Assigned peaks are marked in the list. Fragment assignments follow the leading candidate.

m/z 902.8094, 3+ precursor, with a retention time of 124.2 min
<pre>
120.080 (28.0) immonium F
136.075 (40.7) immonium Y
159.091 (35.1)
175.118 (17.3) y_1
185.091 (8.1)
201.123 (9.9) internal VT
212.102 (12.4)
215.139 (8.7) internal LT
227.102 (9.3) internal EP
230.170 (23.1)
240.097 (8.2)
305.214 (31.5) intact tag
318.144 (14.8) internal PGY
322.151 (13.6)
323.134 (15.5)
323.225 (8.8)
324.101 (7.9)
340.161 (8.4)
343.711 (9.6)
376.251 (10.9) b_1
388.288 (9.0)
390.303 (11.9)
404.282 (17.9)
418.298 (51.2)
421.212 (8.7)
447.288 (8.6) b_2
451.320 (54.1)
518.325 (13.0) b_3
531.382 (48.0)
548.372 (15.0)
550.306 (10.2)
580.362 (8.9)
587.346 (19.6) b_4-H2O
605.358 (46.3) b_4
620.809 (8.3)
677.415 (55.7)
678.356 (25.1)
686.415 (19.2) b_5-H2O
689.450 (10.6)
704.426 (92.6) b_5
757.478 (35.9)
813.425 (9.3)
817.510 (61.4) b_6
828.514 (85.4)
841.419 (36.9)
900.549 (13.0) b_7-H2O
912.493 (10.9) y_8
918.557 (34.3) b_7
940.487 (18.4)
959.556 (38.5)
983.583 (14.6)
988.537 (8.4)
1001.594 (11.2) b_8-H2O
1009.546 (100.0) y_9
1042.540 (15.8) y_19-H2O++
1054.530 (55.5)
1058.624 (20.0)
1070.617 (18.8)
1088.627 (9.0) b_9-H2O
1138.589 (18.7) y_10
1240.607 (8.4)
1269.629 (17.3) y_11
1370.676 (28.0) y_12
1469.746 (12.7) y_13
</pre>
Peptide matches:
- (tmtpro)-AAASVLTTSMVTMEPGYLFLGSR, probability 99%
PTMs: a TMTpro tag on the N-terminus | Monoisotopic mass: 2705.4093 Da | Mass error: -1.1 ppm | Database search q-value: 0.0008 | Species: Mus musculus | Order not fixed by the main ion series: T8-M10, G16-S22

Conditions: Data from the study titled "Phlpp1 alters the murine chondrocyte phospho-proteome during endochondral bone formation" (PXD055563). The sample originates from Mus musculus. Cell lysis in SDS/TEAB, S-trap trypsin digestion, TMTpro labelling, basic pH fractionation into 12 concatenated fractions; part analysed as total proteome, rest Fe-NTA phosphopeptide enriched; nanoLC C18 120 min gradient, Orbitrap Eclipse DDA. Sample conditions: material: chondrocytes; extract: total protein (unenriched); fraction: 07. The protease used was trypsin.